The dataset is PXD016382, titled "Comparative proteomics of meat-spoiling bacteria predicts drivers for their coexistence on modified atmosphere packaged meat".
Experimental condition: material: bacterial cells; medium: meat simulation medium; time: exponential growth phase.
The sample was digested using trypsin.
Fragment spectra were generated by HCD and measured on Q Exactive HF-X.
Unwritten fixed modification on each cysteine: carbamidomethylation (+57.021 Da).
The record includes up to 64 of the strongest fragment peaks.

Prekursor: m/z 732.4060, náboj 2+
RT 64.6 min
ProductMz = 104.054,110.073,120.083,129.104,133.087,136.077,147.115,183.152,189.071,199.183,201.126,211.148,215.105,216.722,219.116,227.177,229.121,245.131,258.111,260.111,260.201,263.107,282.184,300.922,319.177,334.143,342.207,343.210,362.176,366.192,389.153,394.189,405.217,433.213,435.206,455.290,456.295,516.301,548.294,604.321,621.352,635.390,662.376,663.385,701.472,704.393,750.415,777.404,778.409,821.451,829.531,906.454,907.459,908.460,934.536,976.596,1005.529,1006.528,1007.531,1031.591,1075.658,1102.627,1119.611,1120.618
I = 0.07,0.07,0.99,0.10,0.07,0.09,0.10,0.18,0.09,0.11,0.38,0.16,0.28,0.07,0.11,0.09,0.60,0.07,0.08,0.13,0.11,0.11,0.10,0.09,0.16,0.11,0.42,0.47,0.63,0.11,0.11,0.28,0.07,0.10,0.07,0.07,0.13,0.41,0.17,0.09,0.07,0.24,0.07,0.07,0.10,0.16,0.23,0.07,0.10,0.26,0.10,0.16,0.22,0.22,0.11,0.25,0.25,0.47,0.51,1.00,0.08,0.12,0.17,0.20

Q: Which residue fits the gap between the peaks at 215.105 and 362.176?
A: The gap is 147.071, which matches phenylalanine (F), residue mass 147.068.

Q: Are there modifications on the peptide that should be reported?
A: Yes, it is modified: deamidation on N8.

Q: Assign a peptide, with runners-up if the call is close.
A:
* VDFAPLAN(deam)FDLLK (confidence 99%)

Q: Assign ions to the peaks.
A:
mz,ion
147.115,y1
260.201,y2
635.390,y5
750.415,y6
821.451,y7
934.536,y8
1031.591,y9
516.301,y9^2
1102.627,y10
215.105,b2
362.176,b3
433.213,b4
129.104,y1-18
405.217,a4
282.184,int. APL
334.143,int. DFA
342.207,int. DLL
120.083,F immonium

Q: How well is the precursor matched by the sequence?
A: The calculated m/z is 732.3927, so the error is +18.2 ppm.

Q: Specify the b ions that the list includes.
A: b2, b3 and b4.